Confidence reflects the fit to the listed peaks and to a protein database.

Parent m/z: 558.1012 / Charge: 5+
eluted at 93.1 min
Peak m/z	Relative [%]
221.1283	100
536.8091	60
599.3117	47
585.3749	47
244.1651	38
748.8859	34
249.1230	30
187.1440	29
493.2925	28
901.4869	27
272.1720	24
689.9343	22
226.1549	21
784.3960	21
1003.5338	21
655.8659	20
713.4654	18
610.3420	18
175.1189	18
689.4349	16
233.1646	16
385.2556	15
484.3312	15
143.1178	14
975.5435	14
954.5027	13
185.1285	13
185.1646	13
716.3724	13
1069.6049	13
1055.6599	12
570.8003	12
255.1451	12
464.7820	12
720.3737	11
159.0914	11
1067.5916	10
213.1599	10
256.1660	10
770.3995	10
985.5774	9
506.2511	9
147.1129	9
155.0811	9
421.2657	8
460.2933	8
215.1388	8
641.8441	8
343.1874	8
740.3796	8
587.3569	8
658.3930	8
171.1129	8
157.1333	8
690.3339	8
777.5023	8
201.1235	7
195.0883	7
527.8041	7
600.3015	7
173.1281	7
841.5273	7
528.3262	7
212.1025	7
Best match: WRYPSLSLHGIEGAFSGSGAKTVIPR [99%]
Modifications: none
Calculated mass: 2785.4664 Da
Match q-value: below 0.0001
Peak identities: y1 = 175.1189; y2 = 272.1720; y3 = 385.2556; y5 = 585.3749; y6 = 713.4654; y8 = 841.5273; y8++ = 421.2657; y9++ = 464.7820; y10 = 985.5774; y10++ = 493.2925; y11++ = 536.8091; y12++ = 610.3420; b2 = 343.1874; b3 = 506.2511; b5 = 690.3339; b8 = 1003.5338; b9++ = 570.8003; b10++ = 599.3117; b12++ = 720.3737; b13++ = 748.8859; b14++ = 784.3960; y2-NH3 = 255.1451; y11-H2O++ = 527.8041; a8 = 975.5435; internal-GI-CO = 143.1178; internal-GI = 171.1129; internal-SL-CO = 173.1281; internal-VI-CO = 185.1646; internal-HG = 195.0883; internal-SL = 201.1235; internal-VI = 213.1599; immonium W = 159.0914

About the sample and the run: Taxon: Equus caballus. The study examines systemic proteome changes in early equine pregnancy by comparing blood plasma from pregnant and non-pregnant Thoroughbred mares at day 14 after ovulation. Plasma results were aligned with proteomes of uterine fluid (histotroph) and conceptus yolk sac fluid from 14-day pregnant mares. For digestion, trypsin was used. Spectra were acquired by HCD fragmentation.